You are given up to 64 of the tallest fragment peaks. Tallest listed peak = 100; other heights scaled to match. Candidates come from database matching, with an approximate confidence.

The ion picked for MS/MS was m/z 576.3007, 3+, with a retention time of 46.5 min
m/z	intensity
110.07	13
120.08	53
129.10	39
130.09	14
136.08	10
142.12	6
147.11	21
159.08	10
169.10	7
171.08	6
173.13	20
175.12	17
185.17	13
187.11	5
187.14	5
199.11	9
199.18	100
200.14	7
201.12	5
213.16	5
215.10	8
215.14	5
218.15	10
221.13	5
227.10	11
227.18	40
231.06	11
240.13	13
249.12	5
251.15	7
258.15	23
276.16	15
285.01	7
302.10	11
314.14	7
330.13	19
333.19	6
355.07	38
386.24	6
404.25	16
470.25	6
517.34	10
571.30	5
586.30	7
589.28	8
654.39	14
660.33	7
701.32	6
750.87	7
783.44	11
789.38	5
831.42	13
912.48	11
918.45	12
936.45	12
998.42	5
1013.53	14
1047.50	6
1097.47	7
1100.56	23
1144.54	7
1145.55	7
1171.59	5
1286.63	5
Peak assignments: y1 at 147.11 | y2 at 276.16 | y3 at 404.25 | y4 at 517.34 | y5 at 654.39 | y6 at 783.44 | y7 at 912.48 | y8 at 1013.53 | y9 at 1100.56 | y10 at 1171.59 | y10++ at 586.30 | y11 at 1286.63 | y12++ at 701.32 | y13++ at 750.87 | b2 at 227.18 | y1-H2O at 129.10 | y1-NH3 at 130.09 | y2-H2O at 258.15 | y3-H2O at 386.24 | a2 at 199.18 | AS internal at 159.08 | LV-CO internal at 185.17 | VD-CO internal at 187.11 | LV internal at 213.16 | VD internal at 215.10 | DD internal at 231.06 | HL internal at 251.15 | DDA internal at 302.10 | VDD internal at 330.13 | immonium H at 110.07
Proposed peptides: {"ILVDDASTEEHLKEK": "99%"}
Mods: none
Mass error: +1.0 ppm
Taxon: Homo sapiens
Observed mass: 1725.880 Da
Order not fixed by the main ion series: none

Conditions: Sample source (organism): Homo sapiens. Precursors were fragmented using HCD.